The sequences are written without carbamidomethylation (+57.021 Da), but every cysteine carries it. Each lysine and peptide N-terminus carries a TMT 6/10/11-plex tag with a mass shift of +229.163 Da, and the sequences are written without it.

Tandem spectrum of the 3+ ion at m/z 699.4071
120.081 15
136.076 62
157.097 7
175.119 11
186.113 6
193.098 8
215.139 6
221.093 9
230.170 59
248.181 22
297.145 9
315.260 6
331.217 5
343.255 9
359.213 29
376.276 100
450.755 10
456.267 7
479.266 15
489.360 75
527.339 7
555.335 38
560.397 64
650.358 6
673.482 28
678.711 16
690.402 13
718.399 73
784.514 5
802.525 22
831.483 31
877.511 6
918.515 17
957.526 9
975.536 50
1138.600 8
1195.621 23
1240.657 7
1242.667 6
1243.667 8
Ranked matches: {"EPVYLSGYGVELAIK": 0.99}
Modified residues: only the fixed ones
Elemental formula: C93[13C]8H160N18[15N]2O27
Precursor mass error: +1.1 ppm
Bond coverage: 14 of 14
From protein: UDP-glucose:glycoprotein glucosyltransferase 1 (UGGT1, Q9NYU2)
Residues: 237-251
Measured neutral mass: 2095.199 Da
Order not shown by the fragments: none
Fragment assignments:
120.081 15 n/a
136.076 62 Imm-Y
157.097 7 int(GV)
175.119 11 n/a
186.113 6 n/a
193.098 8 int(GY-CO)
215.139 6 n/a
221.093 9 int(GY)
230.170 59 intact tag
248.181 22 n/a
297.145 9 n/a
315.260 6 n/a
331.217 5 a1
343.255 9 n/a
359.213 29 b1
376.276 100 y1
450.755 10 n/a
456.267 7 b2
479.266 15 n/a
489.360 75 y2
527.339 7 a3
555.335 38 b3
560.397 64 y3
650.358 6 n/a
673.482 28 y4
678.711 16 n/a
690.402 13 a4
718.399 73 b4
784.514 5 y5-H2O
802.525 22 y5
831.483 31 b5
877.511 6 n/a
918.515 17 b6
957.526 9 b7-H2O
975.536 50 b7
1138.600 8 b8
1195.621 23 b9
1240.657 7 n/a
1242.667 6 n/a
1243.667 8 n/a

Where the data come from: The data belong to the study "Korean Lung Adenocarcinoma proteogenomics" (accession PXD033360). The sample comes from Homo sapiens. Experimental condition: material: lung tissue; clinical group: never-smoker lung adenocarcinoma without EGFR or ALK alteration; extract: tryptic peptides, high-pH reversed-phase fraction, global proteome; fraction: 24. Protease for the digest: trypsin. Spectra were recorded on Q Exactive using HCD fragmentation.